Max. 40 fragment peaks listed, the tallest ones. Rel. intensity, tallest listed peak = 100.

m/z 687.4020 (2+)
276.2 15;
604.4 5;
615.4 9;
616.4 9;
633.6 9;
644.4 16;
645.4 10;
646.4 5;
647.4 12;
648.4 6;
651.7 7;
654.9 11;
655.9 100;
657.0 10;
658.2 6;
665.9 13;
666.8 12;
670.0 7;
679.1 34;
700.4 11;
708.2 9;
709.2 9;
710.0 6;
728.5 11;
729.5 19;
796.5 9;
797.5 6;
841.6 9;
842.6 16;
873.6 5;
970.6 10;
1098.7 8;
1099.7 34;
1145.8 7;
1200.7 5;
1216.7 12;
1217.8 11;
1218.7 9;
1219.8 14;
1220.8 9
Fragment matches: 276.2 y(2) +TR | 615.4 b(4) | 728.5 b(5) +I | 841.6 b(6) +I | 1098.7 b(8) +QE
Ranking:
1. [TMT6plex]-GTNLIIQETR, 0.90
Formula: C56[13C]4H105N16[15N]O19
Calculated mass: 1372.7877 Da
Backbone bonds with an ion: 4 of 9
Source protein: Protein MCM10 homolog (MCM10, Q7L590)
Protein positions: 494-503
Protein's organism: Homo sapiens
Precursor neutral mass: 1372.789 Da

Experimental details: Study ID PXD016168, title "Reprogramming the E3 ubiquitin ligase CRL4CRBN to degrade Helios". Sample from Homo sapiens. The sample: run type: fraction series; strain: Jurkat; material: cells; health: T-cell acute lymphoblastic leukemia cell line; time: 4 hours; tmt channels: vehicle (DMSO) x3, ALV1 1 µM, ALV2 1 µM; fraction: 22. The digestion used trypsin. The instrument was Orbitrap Fusion Lumos, and the fragmentation method was CID. Fragment tolerance: 0.5 m/z.